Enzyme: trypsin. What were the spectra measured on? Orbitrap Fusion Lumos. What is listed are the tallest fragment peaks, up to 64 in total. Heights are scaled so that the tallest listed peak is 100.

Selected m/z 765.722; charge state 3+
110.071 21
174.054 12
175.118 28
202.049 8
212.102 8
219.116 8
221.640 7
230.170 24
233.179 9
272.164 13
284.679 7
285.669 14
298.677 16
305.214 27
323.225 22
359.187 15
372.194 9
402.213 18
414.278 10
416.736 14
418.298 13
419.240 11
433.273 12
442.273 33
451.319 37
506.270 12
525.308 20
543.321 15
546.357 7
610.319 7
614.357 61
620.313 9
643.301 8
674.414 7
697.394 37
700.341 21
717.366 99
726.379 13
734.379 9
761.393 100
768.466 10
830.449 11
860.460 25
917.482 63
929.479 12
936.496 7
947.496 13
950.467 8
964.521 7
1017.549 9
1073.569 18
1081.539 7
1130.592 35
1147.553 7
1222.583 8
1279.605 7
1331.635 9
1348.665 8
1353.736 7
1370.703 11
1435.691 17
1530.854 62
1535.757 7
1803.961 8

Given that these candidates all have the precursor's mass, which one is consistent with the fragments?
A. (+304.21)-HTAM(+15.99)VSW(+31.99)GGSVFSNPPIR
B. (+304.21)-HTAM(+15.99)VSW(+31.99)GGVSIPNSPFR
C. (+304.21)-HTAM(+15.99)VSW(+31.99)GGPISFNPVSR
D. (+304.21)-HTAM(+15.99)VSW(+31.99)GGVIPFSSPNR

Choose B, (+304.21)-HTAM(+15.99)VSW(+31.99)GGVSIPNSPFR.

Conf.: 90%
Fragment ions:
110.071 → Imm-H
175.118 → y1
212.102 → PN internal
221.640 → b1^2+
272.164 → b2^2+
298.677 → b3-H2O^2+
305.214 → cleaved tag
359.187 → y6^2+
372.194 → b4-H2O^2+
402.213 → y3-NH3
414.278 → a1
419.240 → y3
442.273 → b1
506.270 → y4
525.308 → b2-H2O
543.321 → b2
614.357 → b3
620.313 → y5
697.394 → b4-CH4SO
700.341 → y6-NH3
717.366 → y6
761.393 → b4
830.449 → y7
860.460 → b5
917.482 → y8
929.479 → b6-H2O
947.496 → b6
1073.569 → y10
1130.592 → y11
1147.553 → b7-H2O
1222.583 → b8
1279.605 → b9
1331.635 → y12-NH3
1348.665 → y12
1435.691 → y13